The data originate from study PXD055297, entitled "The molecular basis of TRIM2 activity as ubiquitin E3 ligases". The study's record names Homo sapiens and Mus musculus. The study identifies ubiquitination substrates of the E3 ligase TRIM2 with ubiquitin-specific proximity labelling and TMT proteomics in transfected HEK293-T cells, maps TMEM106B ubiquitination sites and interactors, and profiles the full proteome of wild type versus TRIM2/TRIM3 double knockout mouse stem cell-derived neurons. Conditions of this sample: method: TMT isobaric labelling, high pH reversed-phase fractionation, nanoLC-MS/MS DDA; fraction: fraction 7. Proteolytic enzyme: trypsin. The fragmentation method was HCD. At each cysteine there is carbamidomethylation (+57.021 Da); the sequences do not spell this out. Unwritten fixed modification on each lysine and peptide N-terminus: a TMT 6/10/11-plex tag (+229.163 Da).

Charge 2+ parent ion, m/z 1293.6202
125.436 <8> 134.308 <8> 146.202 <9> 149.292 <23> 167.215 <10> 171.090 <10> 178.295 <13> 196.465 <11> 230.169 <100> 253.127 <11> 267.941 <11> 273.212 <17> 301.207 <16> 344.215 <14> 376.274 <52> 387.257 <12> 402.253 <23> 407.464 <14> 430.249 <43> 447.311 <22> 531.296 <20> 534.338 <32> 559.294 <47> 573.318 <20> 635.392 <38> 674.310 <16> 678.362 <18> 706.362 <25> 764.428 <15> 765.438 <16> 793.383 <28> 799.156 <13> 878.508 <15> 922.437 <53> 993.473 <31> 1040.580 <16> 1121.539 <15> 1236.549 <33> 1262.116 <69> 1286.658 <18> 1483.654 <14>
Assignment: AEEFSEAQDM[Oxidation]YYLETSAK
Certainty: 0.99
Mods: oxidation on M10; Elemental formula: C108[13C]8H174N22[15N]2O40S; Calculated mass: 2585.2249 Da; Cleavages seen: 15 of 17
Ion assignments: 230.169 is cleaved tag | 273.212 is a1 | 301.207 is b1 | 376.274 is y1 | 402.253 is a2 | 430.249 is b2 | 447.311 is y2 | 531.296 is a3 | 534.338 is y3 | 559.294 is b3 | 635.392 is y4 | 678.362 is a4 | 706.362 is b4 | 764.428 is y5 | 793.383 is b5 | 922.437 is b6 | 993.473 is b7 | 1040.580 is y7 | 1121.539 is b8 | 1236.549 is b9